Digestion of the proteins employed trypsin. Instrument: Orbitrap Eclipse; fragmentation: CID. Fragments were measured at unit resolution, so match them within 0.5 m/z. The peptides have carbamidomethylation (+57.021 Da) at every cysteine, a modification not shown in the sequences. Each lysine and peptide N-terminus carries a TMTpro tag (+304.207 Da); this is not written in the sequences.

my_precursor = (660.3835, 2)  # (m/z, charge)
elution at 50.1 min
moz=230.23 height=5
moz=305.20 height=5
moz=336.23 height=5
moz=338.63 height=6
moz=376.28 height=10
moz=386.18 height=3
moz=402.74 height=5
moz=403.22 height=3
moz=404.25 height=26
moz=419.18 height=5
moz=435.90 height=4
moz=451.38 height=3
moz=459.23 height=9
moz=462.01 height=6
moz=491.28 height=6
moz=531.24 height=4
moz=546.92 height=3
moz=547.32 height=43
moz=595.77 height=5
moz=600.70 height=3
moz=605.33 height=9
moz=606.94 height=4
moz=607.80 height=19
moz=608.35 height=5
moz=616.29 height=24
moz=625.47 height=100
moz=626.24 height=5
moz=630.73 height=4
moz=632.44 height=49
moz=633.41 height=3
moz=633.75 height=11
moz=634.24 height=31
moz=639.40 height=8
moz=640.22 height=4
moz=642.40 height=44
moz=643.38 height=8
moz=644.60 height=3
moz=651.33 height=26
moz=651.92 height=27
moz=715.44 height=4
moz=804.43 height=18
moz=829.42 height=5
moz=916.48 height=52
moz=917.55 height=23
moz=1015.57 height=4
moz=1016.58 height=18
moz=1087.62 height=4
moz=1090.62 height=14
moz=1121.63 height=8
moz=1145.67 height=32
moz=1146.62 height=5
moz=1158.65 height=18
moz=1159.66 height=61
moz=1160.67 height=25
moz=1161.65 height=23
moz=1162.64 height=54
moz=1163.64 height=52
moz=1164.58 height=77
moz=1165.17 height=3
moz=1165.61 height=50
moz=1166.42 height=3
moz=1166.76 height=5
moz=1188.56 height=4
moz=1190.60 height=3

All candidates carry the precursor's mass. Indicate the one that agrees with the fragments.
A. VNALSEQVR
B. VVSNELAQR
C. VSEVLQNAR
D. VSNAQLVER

Pick D, VSNAQLVER. Counting the matched b and y ions gives 6 for A, 5 for B, 6 for C and 12 for D.

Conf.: 0.99
Assignments:
* 376.28 = a1
* 386.18 = y3-NH3
* 403.22 = y3
* 404.25 = b1
* 459.23 = y8++
* 491.28 = b2
* 605.33 = b3
* 651.33 = p-H2O++
* 715.44 = y6
* 804.43 = b5
* 829.42 = y7
* 916.48 = y8
* 917.55 = b6
* 1016.58 = b7
* 1145.67 = b8
* 1146.62 = b8 isotope